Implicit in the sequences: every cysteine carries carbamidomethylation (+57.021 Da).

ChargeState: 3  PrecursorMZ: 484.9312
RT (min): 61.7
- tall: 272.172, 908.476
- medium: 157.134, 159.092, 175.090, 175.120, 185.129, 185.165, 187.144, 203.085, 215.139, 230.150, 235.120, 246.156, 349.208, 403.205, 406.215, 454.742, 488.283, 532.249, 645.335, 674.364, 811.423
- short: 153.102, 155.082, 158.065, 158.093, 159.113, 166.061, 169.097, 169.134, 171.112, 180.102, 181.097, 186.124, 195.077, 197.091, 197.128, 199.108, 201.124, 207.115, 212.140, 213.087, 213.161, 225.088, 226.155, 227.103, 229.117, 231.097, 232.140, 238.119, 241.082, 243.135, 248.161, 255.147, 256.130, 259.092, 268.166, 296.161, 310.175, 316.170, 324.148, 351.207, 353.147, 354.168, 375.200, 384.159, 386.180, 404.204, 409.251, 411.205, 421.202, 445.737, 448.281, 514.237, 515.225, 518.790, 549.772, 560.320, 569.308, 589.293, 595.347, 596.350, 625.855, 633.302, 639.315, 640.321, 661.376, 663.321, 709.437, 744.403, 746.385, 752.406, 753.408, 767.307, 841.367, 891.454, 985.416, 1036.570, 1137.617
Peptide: MALTKPHWIEAR
P(correct): 99%
PTMs: none
Molecular formula: C66H105N19O16S
Precursor mass error: +0.7 ppm
Explained intensity: 55%
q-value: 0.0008
From protein: Fumarylacetoacetase (693082, Q2F699)
Observed mass: 1451.772 Da
Peak labels:
ion	m/z
y1	175.120
y2	246.156
y3	375.200
y4	488.283
y5	674.364
y6	811.423
y6^2	406.215
y7	908.476
y7^2	454.742
y8	1036.570
y8^2	518.790
y9	1137.617
y9^2	569.308
y10^2	625.855
y11^2	661.376
b2	203.085
b3	316.170
y1-NH3	158.093
y7-NH3	891.454
y7-H2O^2	445.737
a2	175.090
int AL-CO	157.134
int AL	185.129
int LT-CO	187.144
int LT-H2O	197.128
int TK-H2O	212.140
int LT	215.139
int KP	226.155
int TK	230.150
int PH	235.120
int IE	243.135
int HW	324.148
int PHW	421.202
imm W	159.092

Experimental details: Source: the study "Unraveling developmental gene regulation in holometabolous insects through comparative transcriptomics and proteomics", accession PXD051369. The sample material stems from Bombyx mori. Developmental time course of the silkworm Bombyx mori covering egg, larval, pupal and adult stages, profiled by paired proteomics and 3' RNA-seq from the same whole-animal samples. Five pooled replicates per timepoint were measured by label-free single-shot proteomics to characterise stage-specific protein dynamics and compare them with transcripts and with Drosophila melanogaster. Conditions of this sample: material: whole animal; time: egg, freshly laid (white); stage: egg. Digestion: trypsin. The peptide ions were fragmented by HCD; the mass spectrometer was Orbitrap Exploris 480.